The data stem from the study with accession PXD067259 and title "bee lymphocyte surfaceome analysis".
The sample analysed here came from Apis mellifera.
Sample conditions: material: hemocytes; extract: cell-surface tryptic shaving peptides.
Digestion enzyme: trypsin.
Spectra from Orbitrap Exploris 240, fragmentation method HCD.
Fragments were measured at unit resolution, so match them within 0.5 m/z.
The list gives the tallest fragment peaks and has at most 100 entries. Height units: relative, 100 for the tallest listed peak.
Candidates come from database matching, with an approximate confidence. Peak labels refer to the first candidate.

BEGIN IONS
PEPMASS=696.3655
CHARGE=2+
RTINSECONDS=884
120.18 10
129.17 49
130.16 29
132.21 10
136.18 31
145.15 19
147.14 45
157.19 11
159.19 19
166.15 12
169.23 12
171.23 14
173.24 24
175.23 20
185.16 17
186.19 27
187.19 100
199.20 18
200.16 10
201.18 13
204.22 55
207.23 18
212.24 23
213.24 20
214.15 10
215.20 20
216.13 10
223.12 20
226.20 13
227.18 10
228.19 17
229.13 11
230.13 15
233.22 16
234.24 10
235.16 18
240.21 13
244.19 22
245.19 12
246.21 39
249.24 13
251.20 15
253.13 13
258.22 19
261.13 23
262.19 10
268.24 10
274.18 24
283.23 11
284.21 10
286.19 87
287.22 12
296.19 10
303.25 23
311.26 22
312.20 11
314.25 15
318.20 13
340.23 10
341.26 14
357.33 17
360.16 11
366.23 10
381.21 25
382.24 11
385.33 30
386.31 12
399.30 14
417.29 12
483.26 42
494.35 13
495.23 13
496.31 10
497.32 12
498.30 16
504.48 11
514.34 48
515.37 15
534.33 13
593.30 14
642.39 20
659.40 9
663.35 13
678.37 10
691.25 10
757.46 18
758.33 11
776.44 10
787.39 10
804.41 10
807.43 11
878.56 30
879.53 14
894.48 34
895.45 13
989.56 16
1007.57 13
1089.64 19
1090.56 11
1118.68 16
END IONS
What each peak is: 147.14 = y1 +K, 204.22 = y2 +G, 303.25 = y3 +V, 417.29 = y4 +N, 514.34 = y5 +P, 642.39 = y7 +GA, 757.46 = y8 +D, 894.48 = y9 +H, 1007.57 = y10 +L, 504.48 = y10^2, 187.19 = b2 +AD, 286.19 = b3 +V, 385.33 = b4 +V, 498.30 = b5 +L, 807.43 = b8 +HDG, 878.56 = b9 +A, 129.17 = y1-H2O, 186.19 = y2-H2O, 399.30 = y4-H2O, 497.32 = y5-NH3, 989.56 = y10-H2O, 268.24 = b3-H2O, 159.19 = a2, 258.22 = a3, 1089.64 = b11 or y11-NH3, 515.37 = y5 M+1, 758.33 = y8 M+1, 879.53 = b9 M+1, 895.45 = y9 M+1
Candidate: ADVVLHDGAPNVGK
Conf.: high
Modifications: none | Chemical formula: C60H98N18O20 | Precursor mass error: -2.9 ppm | Cleavages seen: 12 of 13 | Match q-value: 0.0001 | Measured neutral mass: 1390.716 Da